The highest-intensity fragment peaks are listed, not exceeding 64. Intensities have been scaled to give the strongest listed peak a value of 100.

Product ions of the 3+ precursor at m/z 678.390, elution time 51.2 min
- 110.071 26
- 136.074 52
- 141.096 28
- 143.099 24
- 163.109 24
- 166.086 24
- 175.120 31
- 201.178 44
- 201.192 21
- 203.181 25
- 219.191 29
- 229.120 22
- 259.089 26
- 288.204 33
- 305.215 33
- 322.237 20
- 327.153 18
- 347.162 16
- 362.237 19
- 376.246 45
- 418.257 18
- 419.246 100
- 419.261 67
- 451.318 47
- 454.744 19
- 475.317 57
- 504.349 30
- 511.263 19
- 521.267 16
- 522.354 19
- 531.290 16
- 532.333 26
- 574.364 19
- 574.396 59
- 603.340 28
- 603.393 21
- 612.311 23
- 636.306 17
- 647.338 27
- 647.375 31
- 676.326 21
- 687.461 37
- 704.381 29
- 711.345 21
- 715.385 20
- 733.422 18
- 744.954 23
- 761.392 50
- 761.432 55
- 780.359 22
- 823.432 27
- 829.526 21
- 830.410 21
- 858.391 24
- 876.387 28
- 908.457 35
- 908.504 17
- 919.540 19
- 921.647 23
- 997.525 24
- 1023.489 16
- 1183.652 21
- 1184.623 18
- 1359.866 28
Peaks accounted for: 110.071: imm. H, 136.074: imm. Y, 175.120: y1, 288.204: y2, 376.246: b1, 475.317: b2, 574.396: b3, 603.340: y5, 687.461: b4, 704.381: y6, 823.432: y7-H2O, 919.540: b6-H2O, 997.525: y9, 1183.652: y11
First choice: [iTRAQ8plex]-AVVLYSVGVHTVSELR
ID confidence: secure, 99%
Competing matches: none
Modified residues: an iTRAQ 8-plex tag on the N-terminus | Calculated mass: 2032.1624 Da | Matched intensity: 27% | Cleavages seen: 10 of 15 | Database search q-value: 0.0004 | Organism: Arachis hypogaea

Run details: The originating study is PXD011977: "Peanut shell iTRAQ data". The sample under study is from Arachis hypogaea. Conditions of this sample: run type: fraction series; material: shell; extract: high-pH reversed-phase peptide fraction; itraq channels: mixed treatment conditions. Digestion protease: trypsin. What were the spectra measured on? TripleTOF 5600.